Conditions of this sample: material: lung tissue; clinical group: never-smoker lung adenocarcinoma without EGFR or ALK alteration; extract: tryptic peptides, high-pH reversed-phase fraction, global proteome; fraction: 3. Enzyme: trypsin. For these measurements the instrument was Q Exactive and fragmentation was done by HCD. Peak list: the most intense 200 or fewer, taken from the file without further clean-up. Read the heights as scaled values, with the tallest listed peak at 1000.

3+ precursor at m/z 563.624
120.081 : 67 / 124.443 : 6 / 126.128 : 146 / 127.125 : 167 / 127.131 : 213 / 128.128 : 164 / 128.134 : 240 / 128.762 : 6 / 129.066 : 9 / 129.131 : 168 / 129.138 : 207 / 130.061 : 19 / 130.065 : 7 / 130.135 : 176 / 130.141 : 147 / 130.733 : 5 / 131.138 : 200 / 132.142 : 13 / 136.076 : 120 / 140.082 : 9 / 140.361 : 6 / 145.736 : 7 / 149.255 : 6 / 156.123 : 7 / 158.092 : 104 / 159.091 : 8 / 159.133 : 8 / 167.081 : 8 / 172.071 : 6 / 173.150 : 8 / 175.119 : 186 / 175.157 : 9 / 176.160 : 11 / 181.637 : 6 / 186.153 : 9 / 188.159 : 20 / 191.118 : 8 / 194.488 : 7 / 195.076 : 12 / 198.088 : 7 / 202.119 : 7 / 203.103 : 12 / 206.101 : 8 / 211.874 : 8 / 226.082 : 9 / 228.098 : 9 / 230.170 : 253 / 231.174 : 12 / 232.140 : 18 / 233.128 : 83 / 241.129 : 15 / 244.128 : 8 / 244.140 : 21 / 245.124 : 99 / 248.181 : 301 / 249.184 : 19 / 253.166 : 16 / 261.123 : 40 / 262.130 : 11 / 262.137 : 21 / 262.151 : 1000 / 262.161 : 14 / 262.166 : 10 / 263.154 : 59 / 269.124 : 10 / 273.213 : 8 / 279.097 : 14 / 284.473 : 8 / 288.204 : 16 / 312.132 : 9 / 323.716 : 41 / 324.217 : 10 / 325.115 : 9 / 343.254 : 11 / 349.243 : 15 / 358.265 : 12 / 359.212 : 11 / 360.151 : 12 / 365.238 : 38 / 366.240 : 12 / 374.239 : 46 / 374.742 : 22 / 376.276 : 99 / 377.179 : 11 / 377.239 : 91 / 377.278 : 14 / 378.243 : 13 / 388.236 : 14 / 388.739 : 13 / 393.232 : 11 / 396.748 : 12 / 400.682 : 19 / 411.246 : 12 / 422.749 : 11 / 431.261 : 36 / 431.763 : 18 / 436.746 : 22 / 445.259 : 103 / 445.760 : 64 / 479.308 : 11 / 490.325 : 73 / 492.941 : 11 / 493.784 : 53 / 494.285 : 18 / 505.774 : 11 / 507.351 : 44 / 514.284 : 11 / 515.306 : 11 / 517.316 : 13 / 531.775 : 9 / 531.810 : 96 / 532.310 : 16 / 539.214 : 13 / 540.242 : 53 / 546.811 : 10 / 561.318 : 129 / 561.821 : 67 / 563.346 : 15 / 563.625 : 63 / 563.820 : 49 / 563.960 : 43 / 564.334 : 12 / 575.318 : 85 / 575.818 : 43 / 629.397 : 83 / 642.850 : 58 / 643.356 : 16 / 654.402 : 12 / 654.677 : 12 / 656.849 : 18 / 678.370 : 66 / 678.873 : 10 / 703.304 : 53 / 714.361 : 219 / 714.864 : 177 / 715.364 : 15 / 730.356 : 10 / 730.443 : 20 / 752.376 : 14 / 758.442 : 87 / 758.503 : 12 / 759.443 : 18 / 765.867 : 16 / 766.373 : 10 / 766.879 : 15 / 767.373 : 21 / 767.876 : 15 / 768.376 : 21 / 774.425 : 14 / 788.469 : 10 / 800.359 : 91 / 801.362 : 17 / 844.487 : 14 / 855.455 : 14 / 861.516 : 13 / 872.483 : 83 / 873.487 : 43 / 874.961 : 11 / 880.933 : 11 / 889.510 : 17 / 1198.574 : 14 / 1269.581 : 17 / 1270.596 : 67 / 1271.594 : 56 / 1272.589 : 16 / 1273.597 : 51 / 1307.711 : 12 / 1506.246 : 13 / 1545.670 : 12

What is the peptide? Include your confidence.
(tmt)-FLRENPYYDSR (prob. 99%)

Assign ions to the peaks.
175.119 is y1, 262.151 is y2, 377.179 is y3, 540.242 is y4, 703.304 is y5, 800.359 is y6, 400.682 is y6 2+, 377.239 is b1, 490.325 is b2, 323.716 is b3 2+, 388.236 is b4 2+, 889.510 is b5, 445.259 is b5 2+, 493.784 is b6 2+, 575.318 is b7 2+, 656.849 is b8 2+, 714.361 is b9 2+, 158.092 is y1-NH3, 244.140 is y2-H2O, 245.124 is y2-NH3, 360.151 is y3-NH3, 629.397 is b3-NH3, 758.442 is b4-NH3, 872.483 is b5-NH3, 436.746 is b5-NH3 2+, 349.243 is a1, 861.516 is a5, 563.625 is precursor 3+, 233.128 is int. PY-CO, 261.123 is int. PY, 279.097 is int. YD, 539.214 is int. PYYD, 120.081 is imm(F), 136.076 is imm(Y), 230.170 is whole tag, 126.128 is reporter, 127.125 is reporter, 127.131 is reporter, 128.128 is reporter, 128.134 is reporter, 129.131 is reporter, 129.138 is reporter, 130.135 is reporter, 130.141 is reporter, 131.138 is reporter, 132.142 is reporter isotope, 231.174 is whole tag isotope, 263.154 is y2 isotope, 324.217 is b3 2+ isotope, 378.243 is b1 isotope, 388.739 is b4 2+ isotope, 445.760 is b5 2+ isotope, 494.285 is b6 2+ isotope, 563.960 is precursor 3+ isotope, 575.818 is b7 2+ isotope, 714.864 is b9 2+ isotope, 715.364 is b9 2+ 2nd isotope, 759.443 is b4-NH3 isotope, 801.362 is y6 isotope, 873.487 is b5-NH3 isotope

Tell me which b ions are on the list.
b1, b2, b3, b4, b5, b6, b7, b8 and b9.

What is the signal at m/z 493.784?
The peak at m/z 493.784 is the ion b6 2+, which here means the first 6 residues (FLRENP), charge 2+.

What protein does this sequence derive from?
Clathrin heavy chain 1 (CLTC, Q00610), residues 893 to 903.